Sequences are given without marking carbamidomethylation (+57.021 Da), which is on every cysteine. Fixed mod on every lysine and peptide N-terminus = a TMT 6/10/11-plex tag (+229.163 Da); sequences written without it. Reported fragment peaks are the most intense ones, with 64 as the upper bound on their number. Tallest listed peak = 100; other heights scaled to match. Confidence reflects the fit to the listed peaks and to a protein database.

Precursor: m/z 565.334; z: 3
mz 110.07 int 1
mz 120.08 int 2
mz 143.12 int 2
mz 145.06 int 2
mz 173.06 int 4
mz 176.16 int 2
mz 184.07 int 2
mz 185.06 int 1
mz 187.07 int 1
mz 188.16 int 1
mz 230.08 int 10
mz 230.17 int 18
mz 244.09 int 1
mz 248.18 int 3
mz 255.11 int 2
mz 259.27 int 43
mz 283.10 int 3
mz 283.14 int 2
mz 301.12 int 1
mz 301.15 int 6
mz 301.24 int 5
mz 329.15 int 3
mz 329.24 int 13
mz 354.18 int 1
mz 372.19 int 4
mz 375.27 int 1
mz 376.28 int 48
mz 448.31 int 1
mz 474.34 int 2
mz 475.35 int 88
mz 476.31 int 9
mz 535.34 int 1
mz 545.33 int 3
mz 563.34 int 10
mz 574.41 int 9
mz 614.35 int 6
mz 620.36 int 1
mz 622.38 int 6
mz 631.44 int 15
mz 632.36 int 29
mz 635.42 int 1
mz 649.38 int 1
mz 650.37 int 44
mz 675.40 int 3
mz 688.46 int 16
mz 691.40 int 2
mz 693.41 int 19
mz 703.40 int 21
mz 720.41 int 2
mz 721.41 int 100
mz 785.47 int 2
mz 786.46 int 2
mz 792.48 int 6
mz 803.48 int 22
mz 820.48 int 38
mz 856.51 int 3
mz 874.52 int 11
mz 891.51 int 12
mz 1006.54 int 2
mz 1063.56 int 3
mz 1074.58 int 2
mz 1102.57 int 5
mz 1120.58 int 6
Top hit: VFSSAVAN(+0.98)GGVVK (0.99)
Modified residues: deamidation on N8
Elemental formula: C71[13C]8H130N16[15N]2O22
Calculated mass: 1692.9816 Da
Intensity explained: 85%
Protein: Aspartate--tRNA(Asp/Asn) ligase (aspS, O32038)
Location: 313-325
Stretches of unproven order: none
Peak annotations:
- 120.08: imm(F)
- 145.06: internal N(+0.98)G-CO
- 173.06: internal N(+0.98)G
- 187.07: internal AN(+0.98)
- 230.08: internal N(+0.98)GG
- 230.17: intact tag
- 244.09: internal AN(+0.98)G
- 301.12: internal AN(+0.98)GG
- 301.24: a1
- 329.15: internal N(+0.98)GGV
- 329.24: b1
- 376.28: y1
- 448.31: a2
- 475.35: y2
- 476.31: b2
- 535.34: a3
- 545.33: b3-H2O
- 563.34: b3
- 574.41: y3
- 622.38: a4
- 631.44: y4
- 632.36: b4-H2O
- 650.37: b4
- 688.46: y5
- 693.41: a5
- 703.40: b5-H2O
- 721.41: b5
- 786.46: y6-NH3
- 792.48: a6
- 803.48: y6
- 820.48: b6
- 874.52: y7
- 891.51: b7
- 1006.54: b8
- 1063.56: b9
- 1102.57: b10-H2O
- 1120.58: b10

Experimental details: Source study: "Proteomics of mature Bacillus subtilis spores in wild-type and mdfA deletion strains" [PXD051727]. The sample was taken from Bacillus subtilis PY79. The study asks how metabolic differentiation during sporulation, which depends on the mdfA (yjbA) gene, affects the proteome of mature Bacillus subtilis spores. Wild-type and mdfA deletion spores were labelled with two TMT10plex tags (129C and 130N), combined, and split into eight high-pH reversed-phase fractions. The sample: strain: PY79; material: mature spores; extract: high pH reversed-phase peptide fraction; fraction: 5. The digest was prepared with trypsin. For these measurements the instrument was Orbitrap Fusion.